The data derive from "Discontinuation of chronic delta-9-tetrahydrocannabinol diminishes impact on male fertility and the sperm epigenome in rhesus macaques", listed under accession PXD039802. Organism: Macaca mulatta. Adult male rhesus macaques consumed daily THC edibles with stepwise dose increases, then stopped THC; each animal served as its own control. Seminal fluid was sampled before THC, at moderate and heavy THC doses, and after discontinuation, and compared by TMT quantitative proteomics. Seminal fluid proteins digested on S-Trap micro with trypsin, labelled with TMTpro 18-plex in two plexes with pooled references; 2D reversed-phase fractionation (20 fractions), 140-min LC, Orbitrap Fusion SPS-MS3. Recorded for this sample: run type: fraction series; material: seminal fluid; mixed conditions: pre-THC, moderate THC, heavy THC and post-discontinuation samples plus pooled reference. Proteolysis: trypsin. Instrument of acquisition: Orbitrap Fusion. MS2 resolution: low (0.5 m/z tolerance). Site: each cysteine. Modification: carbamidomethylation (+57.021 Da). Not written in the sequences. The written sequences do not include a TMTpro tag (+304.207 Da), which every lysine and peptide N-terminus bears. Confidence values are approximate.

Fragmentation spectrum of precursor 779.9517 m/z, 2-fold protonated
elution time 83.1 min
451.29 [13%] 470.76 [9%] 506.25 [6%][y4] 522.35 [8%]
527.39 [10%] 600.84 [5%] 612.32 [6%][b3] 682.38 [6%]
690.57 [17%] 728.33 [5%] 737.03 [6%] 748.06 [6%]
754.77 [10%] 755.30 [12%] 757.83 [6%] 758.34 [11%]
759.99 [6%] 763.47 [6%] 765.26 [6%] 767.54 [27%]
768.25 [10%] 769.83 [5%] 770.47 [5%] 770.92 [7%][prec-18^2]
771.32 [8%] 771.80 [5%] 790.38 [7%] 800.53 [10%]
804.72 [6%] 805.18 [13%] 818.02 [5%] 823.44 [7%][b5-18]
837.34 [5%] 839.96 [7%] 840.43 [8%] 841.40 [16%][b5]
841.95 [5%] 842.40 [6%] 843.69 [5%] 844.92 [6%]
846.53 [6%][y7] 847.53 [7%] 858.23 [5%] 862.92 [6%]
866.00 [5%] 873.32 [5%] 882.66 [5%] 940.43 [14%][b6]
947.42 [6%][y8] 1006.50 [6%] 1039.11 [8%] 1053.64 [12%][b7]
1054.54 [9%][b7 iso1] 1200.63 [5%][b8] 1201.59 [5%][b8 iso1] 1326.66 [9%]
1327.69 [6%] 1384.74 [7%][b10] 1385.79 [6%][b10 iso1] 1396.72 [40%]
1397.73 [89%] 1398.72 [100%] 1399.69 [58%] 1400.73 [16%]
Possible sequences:
#1 GSYTQVIFLAR (high, 90%)
Mods: only the fixed ones; Monoisotopic mass: 1557.8840 Da; Cleavages seen: 7 of 10; Protein: Lysosomal alpha-glucosidase (GAA, F7AD90); Order taken from the database: G1-Y3, L9-A10